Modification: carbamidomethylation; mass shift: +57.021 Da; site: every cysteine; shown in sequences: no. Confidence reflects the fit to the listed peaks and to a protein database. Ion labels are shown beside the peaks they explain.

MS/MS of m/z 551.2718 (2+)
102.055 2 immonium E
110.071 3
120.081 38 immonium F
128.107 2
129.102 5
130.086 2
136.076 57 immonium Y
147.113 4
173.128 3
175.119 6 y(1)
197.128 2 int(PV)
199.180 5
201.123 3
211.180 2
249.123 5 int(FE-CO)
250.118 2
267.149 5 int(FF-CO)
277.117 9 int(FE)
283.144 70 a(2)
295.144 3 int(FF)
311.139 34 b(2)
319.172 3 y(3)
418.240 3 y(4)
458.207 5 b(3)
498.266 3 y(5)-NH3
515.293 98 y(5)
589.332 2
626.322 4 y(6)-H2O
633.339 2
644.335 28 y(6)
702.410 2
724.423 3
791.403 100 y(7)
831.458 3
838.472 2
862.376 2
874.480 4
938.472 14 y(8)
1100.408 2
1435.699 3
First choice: YFFEPVSGR [99%]
Modified residues: none | Formula: C53H72N12O14 | Precursor error: -0.0 ppm | Matched intensity: 89% | Observed mass: 1100.529 Da | Order not shown by the fragments: S7-G8

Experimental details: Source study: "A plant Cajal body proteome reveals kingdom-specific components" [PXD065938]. Sample source (organism): Nicotiana benthamiana. The peptides result from digestion with trypsin. Where isotope peaks gave a fragment's charge, it was converted to its singly charged m/z.